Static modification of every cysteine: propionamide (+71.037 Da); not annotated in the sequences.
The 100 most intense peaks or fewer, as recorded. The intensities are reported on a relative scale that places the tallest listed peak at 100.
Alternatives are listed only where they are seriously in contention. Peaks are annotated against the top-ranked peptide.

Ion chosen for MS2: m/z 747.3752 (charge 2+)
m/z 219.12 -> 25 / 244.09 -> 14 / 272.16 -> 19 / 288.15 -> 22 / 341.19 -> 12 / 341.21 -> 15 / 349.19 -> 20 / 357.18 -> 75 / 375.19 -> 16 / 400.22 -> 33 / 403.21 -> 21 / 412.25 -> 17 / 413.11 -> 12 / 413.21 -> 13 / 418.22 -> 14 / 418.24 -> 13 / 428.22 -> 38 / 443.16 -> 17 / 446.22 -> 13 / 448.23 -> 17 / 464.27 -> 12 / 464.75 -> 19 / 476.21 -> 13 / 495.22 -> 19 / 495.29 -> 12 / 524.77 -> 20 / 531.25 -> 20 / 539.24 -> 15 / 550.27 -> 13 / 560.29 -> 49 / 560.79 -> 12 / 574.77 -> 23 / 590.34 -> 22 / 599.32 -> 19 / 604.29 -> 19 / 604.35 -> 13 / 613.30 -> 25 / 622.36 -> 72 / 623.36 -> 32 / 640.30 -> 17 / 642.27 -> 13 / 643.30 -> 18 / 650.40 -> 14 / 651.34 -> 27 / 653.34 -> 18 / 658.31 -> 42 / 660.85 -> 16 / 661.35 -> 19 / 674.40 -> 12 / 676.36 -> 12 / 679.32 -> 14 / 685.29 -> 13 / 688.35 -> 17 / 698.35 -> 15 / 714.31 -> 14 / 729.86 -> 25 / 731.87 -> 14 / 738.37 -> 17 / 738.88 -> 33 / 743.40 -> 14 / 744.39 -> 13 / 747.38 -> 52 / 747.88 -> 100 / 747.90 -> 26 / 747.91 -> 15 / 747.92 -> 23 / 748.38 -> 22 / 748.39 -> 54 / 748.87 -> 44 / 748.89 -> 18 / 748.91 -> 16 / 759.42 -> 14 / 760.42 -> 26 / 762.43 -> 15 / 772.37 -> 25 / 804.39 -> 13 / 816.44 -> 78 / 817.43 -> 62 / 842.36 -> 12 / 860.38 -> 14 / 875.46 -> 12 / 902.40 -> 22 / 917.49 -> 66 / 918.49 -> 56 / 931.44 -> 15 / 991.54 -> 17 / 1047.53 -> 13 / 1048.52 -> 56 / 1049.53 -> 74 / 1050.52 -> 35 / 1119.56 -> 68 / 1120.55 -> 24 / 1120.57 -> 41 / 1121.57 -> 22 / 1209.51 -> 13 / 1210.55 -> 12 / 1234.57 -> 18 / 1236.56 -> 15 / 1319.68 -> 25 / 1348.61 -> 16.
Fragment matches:
b3-H2O: 244.09
b4-H2O: 357.18
b4: 375.19
b5-H2O: 428.22
b5: 446.22
y10++: 524.77
y11++: 560.29
y11++ isotope: 560.79
y6-H2O: 604.35
y6: 622.36
y6 isotope: 623.36
y13-H2O++: 651.34
parent-H2O++: 738.37
parent-NH3++: 738.88
parent++: 747.38
y7: 759.42
y8: 816.44
y8 isotope: 817.43
y9: 917.49
y9 isotope: 918.49
y10: 1048.52
y11: 1119.56
y11 isotope: 1120.57
y11 2nd isotope: 1121.57
b13: 1234.57
y13: 1319.68
Peptide call: SSSLAMTGHAGSFIK
ID confidence: very strong
Modifications: none
Monoisotopic mass: 1492.7344 Da
Precursor error: +1.0 ppm
Share of listed intensity explained: 40%
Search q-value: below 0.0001
Precursor neutral mass: 1492.736 Da
Residues the ladder does not order: S3-L4, A10-F13, I14-K15

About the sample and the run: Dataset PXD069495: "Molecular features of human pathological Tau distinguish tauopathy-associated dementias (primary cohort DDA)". Sample source (organism): Homo sapiens. Recorded for this sample: material: cerebral cortex; clinical group: chronic traumatic encephalopathy; extract: sarkosyl-insoluble fraction. The digestion used trypsin. Instrument | timsTOF Pro.